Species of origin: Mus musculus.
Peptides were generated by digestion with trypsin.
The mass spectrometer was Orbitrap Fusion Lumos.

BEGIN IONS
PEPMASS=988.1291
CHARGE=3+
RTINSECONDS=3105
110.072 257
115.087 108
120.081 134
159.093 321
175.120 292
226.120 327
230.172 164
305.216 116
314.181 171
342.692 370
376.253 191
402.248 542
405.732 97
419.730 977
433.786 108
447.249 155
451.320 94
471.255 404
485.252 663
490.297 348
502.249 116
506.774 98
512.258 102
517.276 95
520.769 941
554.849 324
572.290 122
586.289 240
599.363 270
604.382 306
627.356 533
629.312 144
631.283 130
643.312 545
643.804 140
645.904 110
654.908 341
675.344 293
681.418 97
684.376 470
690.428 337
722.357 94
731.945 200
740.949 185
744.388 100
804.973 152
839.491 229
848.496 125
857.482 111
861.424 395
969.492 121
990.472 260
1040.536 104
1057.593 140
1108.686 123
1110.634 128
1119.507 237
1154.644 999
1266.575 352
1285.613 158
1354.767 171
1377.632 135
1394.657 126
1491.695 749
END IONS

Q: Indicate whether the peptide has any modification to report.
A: Yes, it bears a TMTpro tag on the N-terminus.

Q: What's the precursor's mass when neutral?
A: Result 2961.365 Da; calc: (m/z − 1.00728) × 3.

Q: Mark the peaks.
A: y1 = 175.120 | y3 = 402.248 | y4 = 517.276 | y6 = 675.344 | y7 = 861.424 | y8 = 990.472 | y9 = 1119.507 | y10 = 1266.575 | y11 = 1394.657 | y12 = 1491.695 | b1 = 376.253 | b2 = 490.297 | b3 = 627.356 | b3^2+ = 314.181 | b4 = 684.376 | b4^2+ = 342.692 | b6^2+ = 419.730 | b7 = 969.492 | b7^2+ = 485.252 | b8 = 1040.536 | b8^2+ = 520.769 | b9^2+ = 586.289 | b10 = 1285.613 | b10^2+ = 643.312 | b8-NH3^2+ = 512.258 | a3 = 599.363 | int(PQ) = 226.120 | immonium H = 110.072 | immonium F = 120.081 | immonium W = 159.093 | whole tag = 305.216

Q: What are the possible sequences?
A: [TMTpro]-ANHGPGMAMNWPQFEEWSADLNR
Match probability: 99%